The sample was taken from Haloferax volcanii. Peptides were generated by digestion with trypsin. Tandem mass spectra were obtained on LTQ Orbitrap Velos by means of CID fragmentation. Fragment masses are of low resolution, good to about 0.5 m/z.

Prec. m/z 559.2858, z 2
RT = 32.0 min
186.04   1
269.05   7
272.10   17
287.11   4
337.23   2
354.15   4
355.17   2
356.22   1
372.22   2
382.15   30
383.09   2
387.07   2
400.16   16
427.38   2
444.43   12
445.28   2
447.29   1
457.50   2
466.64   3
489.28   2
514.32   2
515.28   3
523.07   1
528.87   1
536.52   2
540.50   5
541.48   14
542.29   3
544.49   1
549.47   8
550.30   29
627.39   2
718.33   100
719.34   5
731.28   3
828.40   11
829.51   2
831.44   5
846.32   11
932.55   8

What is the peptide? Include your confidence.
GQTIPAYDPR - 0.99

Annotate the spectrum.
y6 718.33; b4-H2O 382.15; y2 272.10; b4 400.16; b8 846.32; b8-H2O 828.40; y8 932.55; b3-H2O 269.05; y6 13C 719.34; y7 831.44; b3 287.11; b7 731.28; y8++ 466.64; a4 372.22; y3 387.07; b8-H2O 13C 829.51; b2 186.04